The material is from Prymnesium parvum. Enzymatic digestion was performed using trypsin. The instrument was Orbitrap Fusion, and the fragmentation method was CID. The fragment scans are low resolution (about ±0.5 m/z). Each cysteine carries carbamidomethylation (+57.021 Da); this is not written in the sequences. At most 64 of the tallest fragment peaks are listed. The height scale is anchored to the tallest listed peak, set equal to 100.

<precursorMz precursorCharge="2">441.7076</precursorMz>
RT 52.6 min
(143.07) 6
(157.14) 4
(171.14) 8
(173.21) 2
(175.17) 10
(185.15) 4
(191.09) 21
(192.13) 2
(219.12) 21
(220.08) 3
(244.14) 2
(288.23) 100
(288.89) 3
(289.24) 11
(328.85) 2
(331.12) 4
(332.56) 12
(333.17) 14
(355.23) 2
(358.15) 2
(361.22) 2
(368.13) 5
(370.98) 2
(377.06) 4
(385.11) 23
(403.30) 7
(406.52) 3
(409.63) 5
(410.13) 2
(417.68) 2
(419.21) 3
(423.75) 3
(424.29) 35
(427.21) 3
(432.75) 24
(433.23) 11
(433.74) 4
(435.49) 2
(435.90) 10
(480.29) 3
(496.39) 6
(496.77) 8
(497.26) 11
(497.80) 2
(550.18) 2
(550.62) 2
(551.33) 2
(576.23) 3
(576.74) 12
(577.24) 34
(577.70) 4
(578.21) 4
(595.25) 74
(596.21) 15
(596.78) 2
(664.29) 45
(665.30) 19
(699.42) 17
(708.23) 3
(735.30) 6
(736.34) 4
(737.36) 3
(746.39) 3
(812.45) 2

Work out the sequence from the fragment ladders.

Precursor m/z = 441.7076, charge = 2+, neutral mass = 881.401 Da.

Beginning at water plus a proton (19.018), read the y ions from the C-terminus:
y1 175.17: +156.15 = R
y2 288.23: +113.06 = L/I
y3 403.30: +115.07 = D
y5 664.29: +260.99 = a gap (could be C(+57.02) + T, or F + N, or M(+15.99) + N, in either order)
y6 735.30: +71.01 = A
From the last y ion to the intact peptide (MH+): 147.11 = F

Starting from a proton (1.007), the b series reads from the N-terminus:
b2 219.12: +218.11 = a gap (could be A + F, or A + M(+15.99), or M + S, in either order)
b3 333.17: +114.05 = N
b4 480.29: +147.12 = a gap consistent with F, or M(+15.99)
b5 595.25: +114.96 = D
b6 708.23: +112.98 = L/I
MH+ - H2O - last b ion: 156.17 = R

These singly charged ions give only part of the sequence: FAN<gap 147.12>DLR. L = Leu or Ile.

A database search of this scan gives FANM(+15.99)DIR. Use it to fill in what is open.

The gap of 147.12 is M(+15.99), calculated 147.035.
Total: 881.407 Da calculated, 881.401 Da from the precursor.

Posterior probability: 0.99
Annotated peaks: 157.14 [y1-H2O]; 175.17 [y1]; 191.09 [a2]; 219.12 [b2]; 288.23 [y2]; 332.56 [y5 2+]; 333.17 [b3]; 403.30 [y3]; 432.75 [precursor-H2O 2+]; 480.29 [b4]; 577.24 [b5-H2O]; 595.25 [b5]; 596.21 [b5 M+1]; 664.29 [y5]; 665.30 [y5 M+1]; 708.23 [b6]; 735.30 [y6]; 736.34 [y6 M+1]